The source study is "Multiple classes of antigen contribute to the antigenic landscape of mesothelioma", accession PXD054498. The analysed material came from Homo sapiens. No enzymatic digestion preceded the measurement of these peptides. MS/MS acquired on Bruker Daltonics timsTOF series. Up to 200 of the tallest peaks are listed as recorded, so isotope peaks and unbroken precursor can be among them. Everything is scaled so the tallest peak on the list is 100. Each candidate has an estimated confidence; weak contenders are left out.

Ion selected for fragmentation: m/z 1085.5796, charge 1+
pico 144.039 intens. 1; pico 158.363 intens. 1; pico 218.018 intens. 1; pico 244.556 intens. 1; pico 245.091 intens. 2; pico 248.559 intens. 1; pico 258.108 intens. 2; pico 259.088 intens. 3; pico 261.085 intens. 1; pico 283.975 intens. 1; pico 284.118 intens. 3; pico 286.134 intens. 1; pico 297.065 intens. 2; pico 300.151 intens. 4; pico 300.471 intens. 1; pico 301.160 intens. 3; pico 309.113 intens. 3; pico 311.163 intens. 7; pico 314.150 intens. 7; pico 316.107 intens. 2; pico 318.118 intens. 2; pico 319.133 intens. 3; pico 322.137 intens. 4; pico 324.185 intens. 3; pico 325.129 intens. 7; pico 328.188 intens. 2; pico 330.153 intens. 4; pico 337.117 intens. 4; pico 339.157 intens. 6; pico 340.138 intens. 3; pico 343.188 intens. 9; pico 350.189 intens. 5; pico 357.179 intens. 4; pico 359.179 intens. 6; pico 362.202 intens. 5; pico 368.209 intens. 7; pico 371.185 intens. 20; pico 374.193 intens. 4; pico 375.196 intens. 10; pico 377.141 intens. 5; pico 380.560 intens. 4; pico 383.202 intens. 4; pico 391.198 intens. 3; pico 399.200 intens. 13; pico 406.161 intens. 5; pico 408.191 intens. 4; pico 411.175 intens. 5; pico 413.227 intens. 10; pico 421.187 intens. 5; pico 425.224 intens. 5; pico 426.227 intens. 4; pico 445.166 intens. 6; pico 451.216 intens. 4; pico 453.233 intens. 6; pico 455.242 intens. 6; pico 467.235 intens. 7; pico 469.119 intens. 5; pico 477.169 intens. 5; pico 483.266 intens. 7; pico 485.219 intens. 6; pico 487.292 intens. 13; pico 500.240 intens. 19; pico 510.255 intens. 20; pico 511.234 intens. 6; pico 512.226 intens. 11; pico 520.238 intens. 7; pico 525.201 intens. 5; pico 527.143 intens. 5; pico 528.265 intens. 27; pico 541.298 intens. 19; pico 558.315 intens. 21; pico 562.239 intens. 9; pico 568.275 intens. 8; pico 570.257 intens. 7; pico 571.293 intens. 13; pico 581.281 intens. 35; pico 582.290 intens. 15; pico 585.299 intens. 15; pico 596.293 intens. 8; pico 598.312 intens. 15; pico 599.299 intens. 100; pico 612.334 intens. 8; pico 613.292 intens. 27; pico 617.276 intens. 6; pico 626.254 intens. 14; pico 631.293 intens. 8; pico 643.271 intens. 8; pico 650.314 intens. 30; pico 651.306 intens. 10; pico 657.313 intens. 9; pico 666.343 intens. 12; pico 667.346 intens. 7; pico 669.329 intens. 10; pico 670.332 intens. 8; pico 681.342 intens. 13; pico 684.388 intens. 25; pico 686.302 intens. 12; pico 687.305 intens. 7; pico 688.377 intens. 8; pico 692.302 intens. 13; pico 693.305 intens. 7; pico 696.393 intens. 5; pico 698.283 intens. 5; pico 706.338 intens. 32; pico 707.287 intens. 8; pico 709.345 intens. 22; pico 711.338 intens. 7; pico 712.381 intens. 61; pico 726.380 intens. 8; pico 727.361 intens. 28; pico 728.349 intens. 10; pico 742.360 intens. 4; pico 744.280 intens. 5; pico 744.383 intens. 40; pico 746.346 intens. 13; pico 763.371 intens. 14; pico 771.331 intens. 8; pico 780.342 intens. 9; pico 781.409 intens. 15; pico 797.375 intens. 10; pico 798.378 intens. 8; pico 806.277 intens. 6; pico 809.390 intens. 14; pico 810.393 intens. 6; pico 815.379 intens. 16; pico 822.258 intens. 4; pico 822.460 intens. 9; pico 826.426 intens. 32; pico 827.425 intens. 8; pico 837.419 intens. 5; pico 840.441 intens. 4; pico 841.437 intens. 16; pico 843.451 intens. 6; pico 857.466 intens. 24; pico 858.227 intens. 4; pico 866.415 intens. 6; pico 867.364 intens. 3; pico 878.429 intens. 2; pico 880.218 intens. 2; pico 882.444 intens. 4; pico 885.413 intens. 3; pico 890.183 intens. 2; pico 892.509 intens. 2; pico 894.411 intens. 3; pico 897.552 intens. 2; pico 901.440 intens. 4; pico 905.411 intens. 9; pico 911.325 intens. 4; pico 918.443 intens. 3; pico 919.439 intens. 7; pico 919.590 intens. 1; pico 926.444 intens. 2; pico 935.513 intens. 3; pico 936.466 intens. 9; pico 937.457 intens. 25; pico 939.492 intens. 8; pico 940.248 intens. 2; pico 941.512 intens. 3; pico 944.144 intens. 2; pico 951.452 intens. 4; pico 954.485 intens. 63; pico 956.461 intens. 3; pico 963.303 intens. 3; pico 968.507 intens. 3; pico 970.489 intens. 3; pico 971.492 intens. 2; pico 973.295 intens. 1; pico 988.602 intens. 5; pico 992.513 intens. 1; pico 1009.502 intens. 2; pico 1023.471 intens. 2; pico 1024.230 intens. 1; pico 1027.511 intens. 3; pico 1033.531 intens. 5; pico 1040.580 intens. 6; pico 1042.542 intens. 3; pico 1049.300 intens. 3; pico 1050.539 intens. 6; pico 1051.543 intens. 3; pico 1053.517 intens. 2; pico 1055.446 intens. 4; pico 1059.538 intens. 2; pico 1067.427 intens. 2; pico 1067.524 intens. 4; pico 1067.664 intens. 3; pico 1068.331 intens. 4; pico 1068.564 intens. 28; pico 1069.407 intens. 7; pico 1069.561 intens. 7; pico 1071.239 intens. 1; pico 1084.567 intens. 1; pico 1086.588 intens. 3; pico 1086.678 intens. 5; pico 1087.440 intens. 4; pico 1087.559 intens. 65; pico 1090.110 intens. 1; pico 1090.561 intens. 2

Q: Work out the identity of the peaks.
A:
258.108  internal GEA
300.151  internal IGE
371.185  internal IGEA
510.255  b5-18
528.265  b5
541.298  y5-17
558.315  y5
581.281  b6-18
582.290  b6-18 isotope
599.299  b6
684.388  a7
712.381  b7
726.380  y7-18
727.361  y7-17
744.383  y7
809.390  b8-17
810.393  b8-17 isotope
826.426  b8
827.425  b8 isotope
840.441  y8-17
857.466  y8
936.466  b9-18
937.457  b9-17
954.485  b9
1068.564  precursor-17
1069.561  precursor-17 isotope

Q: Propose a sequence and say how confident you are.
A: EVIGEALNQL - confident

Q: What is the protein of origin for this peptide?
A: Nardilysin (NRDC, O43847), residues 593 to 602.

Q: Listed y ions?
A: y5, y7 and y8.